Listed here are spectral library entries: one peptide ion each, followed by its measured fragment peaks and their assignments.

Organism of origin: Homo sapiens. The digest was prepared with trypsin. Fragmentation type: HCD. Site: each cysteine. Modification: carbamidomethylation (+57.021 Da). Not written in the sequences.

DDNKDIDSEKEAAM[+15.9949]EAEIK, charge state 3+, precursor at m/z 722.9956
ion 175.118: 102
ion 187.090: 177
ion 215.085: 50
ion 226.116: 93
ion 231.061: 78 = b2
ion 242.186: 59 = y2-H2O
ion 258.144: 50
ion 260.196: 284 = y2
ion 272.105: 52
ion 276.154: 51
ion 289.133: 111
ion 304.160: 159
ion 386.148: 70
ion 400.164: 84 = b7-NH3 2+
ion 440.159: 84
ion 457.185: 445
ion 460.274: 66 = y4
ion 525.247: 63
ion 542.277: 113
ion 568.784: 55
ion 588.223: 135 = b5
ion 589.321: 53 = y5
ion 596.265: 60
ion 599.230: 52
ion 645.278: 83 = b11 2+
ion 646.310: 97 = y17 3+
ion 659.283: 92
ion 662.290: 118
ion 667.816: 77 = y12-NH3 2+
ion 676.323: 72 = y12 2+
ion 676.820: 90 = y12 2+ isotope
ion 684.986: 54
ion 701.306: 109 = b6
ion 701.662: 168 = precursor-CH4SO 3+
ion 714.795: 202
ion 717.322: 206 = precursor-NH3 3+
ion 728.269: 50
ion 733.835: 51 = y13 2+
ion 736.342: 53 = y6
ion 743.392: 63 = y7-CH4SO
ion 790.376: 80 = y14 2+
ion 807.386: 108 = y7
ion 814.428: 116 = y8-CH4SO
ion 815.888: 52 = y15-CH4SO 2+
ion 816.323: 146 = b7
ion 817.336: 76
ion 847.893: 142 = y15 2+
ion 849.382: 87
ion 874.375: 1000
ion 878.429: 188 = y8
ion 911.940: 52 = y16 2+
ion 930.446: 53
ion 943.479: 82
ion 954.392: 62 = b17 2+
ion 954.896: 95 = b17 2+ isotope
ion 1001.443: 116
ion 1007.474: 138 = y9
ion 1008.463: 69
ion 1044.484: 200
ion 1116.478: 51
ion 1143.446: 91
ion 1206.534: 165
ion 1207.521: 69
ion 1230.562: 57
Confidence: 0.99

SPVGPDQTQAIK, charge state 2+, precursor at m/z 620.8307
ion 120.081: 34
ion 129.102: 193 = y1-H2O
ion 130.086: 67 = y1-NH3
ion 147.113: 143 = y1
ion 155.633: 26
ion 157.097: 285 = a2
ion 162.249: 27
ion 169.133: 70 = int(PV-CO)
ion 185.092: 396 = b2
ion 197.128: 58 = int(PV)
ion 245.079: 36
ion 249.638: 33
ion 252.042: 32
ion 255.019: 52
ion 260.196: 51 = y2
ion 262.151: 31
ion 266.149: 234 = b3-H2O
ion 284.161: 222 = b3
ion 313.024: 51
ion 324.155: 93
ion 332.190: 47
ion 333.194: 58
ion 341.182: 240 = b4
ion 343.181: 38
ion 450.744: 158 = y8 2+
ion 459.296: 50 = y4
ion 474.229: 72
ion 479.253: 52 = y9 2+
ion 560.341: 59 = y5
ion 577.317: 223 = y11 2+
ion 588.306: 45
ion 602.316: 44
ion 603.303: 48
ion 613.710: 42
ion 803.424: 48 = y7
ion 811.392: 50
ion 900.481: 410 = y8
ion 957.500: 1000 = y9
ion 1056.574: 254 = y10
ion 1113.547: 57
ion 1179.987: 53
Confidence: 0.99